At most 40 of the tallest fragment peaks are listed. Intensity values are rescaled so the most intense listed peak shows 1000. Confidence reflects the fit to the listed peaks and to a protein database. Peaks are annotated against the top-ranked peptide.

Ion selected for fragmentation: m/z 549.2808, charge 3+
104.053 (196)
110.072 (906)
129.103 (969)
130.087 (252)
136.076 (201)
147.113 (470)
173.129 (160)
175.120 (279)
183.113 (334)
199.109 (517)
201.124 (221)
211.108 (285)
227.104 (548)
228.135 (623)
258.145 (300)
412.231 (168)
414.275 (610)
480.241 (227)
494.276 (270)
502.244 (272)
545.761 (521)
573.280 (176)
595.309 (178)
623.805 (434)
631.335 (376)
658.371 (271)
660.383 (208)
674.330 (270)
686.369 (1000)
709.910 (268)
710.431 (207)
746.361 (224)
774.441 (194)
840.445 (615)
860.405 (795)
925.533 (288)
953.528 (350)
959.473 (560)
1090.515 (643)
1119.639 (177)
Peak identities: y1 +R (175.120); y4 +TAF (494.276); y5 +H (631.335); y6 +D (746.361); y7 +N (860.405); y8 +V (959.473); y8^2+ (480.241); y9 +M (1090.515); y9^2+ (545.761); y11^2+ +GV (623.805); y12^2+ +T (674.330); b2 +LN (228.135); b2-NH3 (211.108); internal TGV (258.145); immonium M (104.053); immonium H (110.072)
Potential peptides:
  LNATGVMVNDHTAFR, probability 99%
Precursor mass error: +9.9 ppm; Explained intensity: 44%; Backbone bonds with an ion: 10 of 14; Taxon: Nitratidesulfovibrio vulgaris; Stretches of unproven order: L1-N2, G5-V6, T12-F14

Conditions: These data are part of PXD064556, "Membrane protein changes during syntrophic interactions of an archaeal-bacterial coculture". Organisms in this study: Nitratidesulfovibrio vulgaris str. Hildenborough and Methanococcus maripaludis S2. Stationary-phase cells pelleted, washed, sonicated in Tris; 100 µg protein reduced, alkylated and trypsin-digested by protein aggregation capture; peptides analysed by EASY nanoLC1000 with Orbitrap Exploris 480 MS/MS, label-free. Conditions of this sample: material: whole cells; medium: CCMA medium, anaerobic, 37 °C; time: stationary phase. Proteins were digested with trypsin. Instrument: Orbitrap Exploris 480, HCD.